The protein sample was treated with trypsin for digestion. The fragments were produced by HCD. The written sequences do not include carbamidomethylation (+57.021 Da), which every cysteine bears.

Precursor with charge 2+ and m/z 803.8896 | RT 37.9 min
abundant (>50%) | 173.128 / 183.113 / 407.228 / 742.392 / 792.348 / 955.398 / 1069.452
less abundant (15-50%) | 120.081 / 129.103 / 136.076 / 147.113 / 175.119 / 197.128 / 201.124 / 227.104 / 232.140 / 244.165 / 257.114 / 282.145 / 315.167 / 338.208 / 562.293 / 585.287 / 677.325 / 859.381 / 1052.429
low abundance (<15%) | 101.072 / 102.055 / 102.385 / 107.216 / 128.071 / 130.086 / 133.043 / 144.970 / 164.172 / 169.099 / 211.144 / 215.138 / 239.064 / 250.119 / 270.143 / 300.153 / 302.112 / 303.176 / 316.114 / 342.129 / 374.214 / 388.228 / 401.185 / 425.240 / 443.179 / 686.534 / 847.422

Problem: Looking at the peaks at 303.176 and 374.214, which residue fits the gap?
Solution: Gap: 71.038 | Match: alanine (A) | Residue mass: 71.037

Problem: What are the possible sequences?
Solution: [Gln->pyro-Glu]-QILSLNYDDSTAAGR
Certainty: confident, 99%

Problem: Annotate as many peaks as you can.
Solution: 1069.452 -> y(10) | 407.228 -> b(4)-18 | 173.128 -> internal-LS-28 | 792.348 -> y(8) | 183.113 -> internal-LS-18 | 562.293 -> y(6) | 201.124 -> internal-LS | 175.119 -> y(1) | 677.325 -> y(7) | 338.208 -> b(3) | 136.076 -> Imm-Y | 232.140 -> y(2) | 197.128 -> a(2) | 315.167 -> internal-SLN | 1052.429 -> y(10)-17 | 303.176 -> y(3) | 425.240 -> b(4) | 374.214 -> y(4) | 101.072 -> Imm-Q